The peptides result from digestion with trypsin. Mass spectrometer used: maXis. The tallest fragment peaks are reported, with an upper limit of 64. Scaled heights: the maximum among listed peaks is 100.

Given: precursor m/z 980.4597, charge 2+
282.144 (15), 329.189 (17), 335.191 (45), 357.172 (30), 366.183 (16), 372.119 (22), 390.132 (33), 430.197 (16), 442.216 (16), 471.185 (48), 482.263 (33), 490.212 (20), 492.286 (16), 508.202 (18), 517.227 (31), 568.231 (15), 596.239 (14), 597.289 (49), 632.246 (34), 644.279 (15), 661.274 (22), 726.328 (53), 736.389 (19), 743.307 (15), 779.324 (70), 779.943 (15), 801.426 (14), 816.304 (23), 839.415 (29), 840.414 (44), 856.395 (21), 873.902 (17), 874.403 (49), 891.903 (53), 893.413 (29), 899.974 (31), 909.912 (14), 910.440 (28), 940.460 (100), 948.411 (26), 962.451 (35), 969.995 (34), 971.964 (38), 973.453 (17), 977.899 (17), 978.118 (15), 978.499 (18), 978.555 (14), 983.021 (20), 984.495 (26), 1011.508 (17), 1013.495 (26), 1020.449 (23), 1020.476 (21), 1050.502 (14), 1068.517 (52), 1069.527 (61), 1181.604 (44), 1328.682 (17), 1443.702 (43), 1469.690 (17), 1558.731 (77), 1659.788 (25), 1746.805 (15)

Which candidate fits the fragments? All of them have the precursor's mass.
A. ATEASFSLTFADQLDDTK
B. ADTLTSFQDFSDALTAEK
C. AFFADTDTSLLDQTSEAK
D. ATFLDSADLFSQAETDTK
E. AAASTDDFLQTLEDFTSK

E, which is AAASTDDFLQTLEDFTSK.

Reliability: confident, 99%
Explained peaks:
y3: 335.191
y4: 482.263
b6: 517.227
y5: 597.289
b7: 632.246
y6: 726.328
b8: 779.324
y7: 839.415
y15++: 873.902
b9-H2O: 874.403
y8: 940.460
precursor-NH3++: 971.964
b10: 1020.476
y9-H2O: 1050.502
y9: 1068.517
y9 isotope: 1069.527
y10: 1181.604
y11: 1328.682
y12: 1443.702
y13: 1558.731
y14: 1659.788
y15: 1746.805